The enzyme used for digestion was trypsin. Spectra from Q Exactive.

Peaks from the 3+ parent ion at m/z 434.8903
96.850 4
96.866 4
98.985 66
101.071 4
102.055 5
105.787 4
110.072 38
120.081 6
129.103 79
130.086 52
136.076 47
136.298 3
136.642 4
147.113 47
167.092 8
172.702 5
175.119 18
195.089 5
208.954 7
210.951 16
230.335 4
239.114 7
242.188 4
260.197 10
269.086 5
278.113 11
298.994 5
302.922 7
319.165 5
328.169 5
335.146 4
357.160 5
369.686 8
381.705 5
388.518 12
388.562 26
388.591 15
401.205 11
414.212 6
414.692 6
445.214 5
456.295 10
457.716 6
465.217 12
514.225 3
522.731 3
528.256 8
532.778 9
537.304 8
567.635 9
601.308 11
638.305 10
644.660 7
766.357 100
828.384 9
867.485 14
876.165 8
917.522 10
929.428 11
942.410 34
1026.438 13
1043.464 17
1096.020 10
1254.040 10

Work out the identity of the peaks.
766.357	b6
129.103	y1-H2O
130.086	y1-NH3
147.113	y1
136.076	immonium Y
110.072	immonium H
1043.464	b8
1026.438	b8-NH3
465.217	b7++
278.113	internal YN
401.205	y9+++
601.308	y9++
929.428	b7
260.197	y2
638.305	b5
532.778	y8++
528.256	internal RNEQ
537.304	y4
239.114	b2
102.055	immonium E
242.188	y2-H2O
101.071	immonium Q

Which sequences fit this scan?
THRNEQYNLK (99%)